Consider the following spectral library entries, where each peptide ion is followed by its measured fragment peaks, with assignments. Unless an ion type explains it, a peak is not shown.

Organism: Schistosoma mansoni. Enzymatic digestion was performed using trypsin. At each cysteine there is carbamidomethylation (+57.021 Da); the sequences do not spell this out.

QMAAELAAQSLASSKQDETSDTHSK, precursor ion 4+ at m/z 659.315
232.111  0.169 "a2"
234.145  0.339 "y2"
272.124  0.222 "internal AAE"
314.118  0.795 "b3-NH3"
371.204  0.200 "y3"
385.155  0.337 "b4-NH3"
385.208  0.221 "internal AAEL"
472.253  0.628 "y4"
513.214  0.230 "b5-H2O"
587.284  0.176 "y5"
626.297  0.720 "b6-H2O"
644.309  1.000 "b6"
674.311  0.319 "y6"
697.335  0.934 "b7-H2O"
715.342  0.326 "b7"
760.845  0.279 "y14(2+)"
768.369  0.223 "b8-H2O"
775.357  0.315 "y7"
904.396  0.228 "y8"
983.456  0.248 "b10-H2O"
1019.428  0.270 "y9"
1130.453  0.448 "y10-NH3"
1147.478  0.414 "y10"
1720.808  0.683 "y16"
Probability correct: 99%

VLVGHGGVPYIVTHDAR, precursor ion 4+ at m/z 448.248
136.076  0.573 "Y immonium"
167.093  0.045 "internal GH-CO"
173.129  0.023 "internal VT-CO"
175.119  0.177 "y1"
185.165  0.521 "a2"
195.088  0.093 "internal GH"
201.123  0.037 "internal VT"
213.160  0.117 "b2"
233.129  0.144 "internal PY-CO"
239.114  0.017 "internal TH"
246.156  0.693 "y2"
249.625  0.020 "y4(2+)"
252.109  0.030 "internal GHG"
253.093  0.044 "internal HD"
261.124  0.104 "internal PY"
277.153  0.018 "internal YI"
294.156  0.030 "internal VGH"
300.148  0.016 "y5(2+)"
351.177  0.047 "internal VGHG"
361.184  0.115 "y3"
374.209  0.068 "internal PYI"
453.209  0.028 "internal VTHD"
473.276  0.020 "internal VPYI"
481.216  0.020 "y4-NH3"
498.244  0.238 "y4"
592.357  0.033 "a7"
599.290  0.807 "y5"
620.355  0.207 "b7"
680.347  0.037 "y6-H2O"
681.331  0.029 "y6-NH3"
698.358  1.000 "y6"
719.422  0.053 "b8"
811.444  0.408 "y7"
974.508  0.192 "y8"
1071.559  0.158 "y9"
Probability correct: 99%

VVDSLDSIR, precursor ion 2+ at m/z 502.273
72.081  1.000 "V immonium"
86.097  0.389 "L/I immonium"
112.087  0.011 "R-NH3 immonium"
171.149  0.484 "a2"
173.128  0.025 "internal SL-CO"
175.119  0.098 "y1"
199.144  0.101 "b2"
201.123  0.026 "internal SL"
215.103  0.013 "internal VD"
288.203  0.016 "y2"
298.140  0.017 "internal DSL-H2O"
314.171  0.012 "b3"
316.150  0.010 "internal DSL"
375.235  0.155 "y3"
490.263  0.103 "y4"
603.345  0.041 "y5"
690.378  0.308 "y6"
787.391  0.024 "y7-H2O"
788.379  0.023 "y7-NH3"
805.405  0.842 "y7"
904.470  0.051 "y8"
Probability correct: 99%

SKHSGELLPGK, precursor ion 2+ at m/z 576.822
84.081  0.242 "K-NH3 immonium"
86.097  0.171 "L/I immonium"
110.072  0.319 "H immonium"
129.103  0.490 "y1-H2O"
130.086  0.053 "y1-NH3"
147.112  0.093 "y1"
204.134  0.172 "y2"
216.134  0.064 "b2"
225.099  0.052 "internal HS"
283.177  0.035 "y3-H2O"
301.187  1.000 "y3"
335.183  0.078 "b3-H2O"
411.164  0.041 "internal HSGE"
469.258  0.054 "y9(2+)"
739.374  0.086 "b7"
834.447  0.098 "b8-H2O"
852.457  0.147 "b8"
937.514  0.085 "y9"
Probability correct: 99%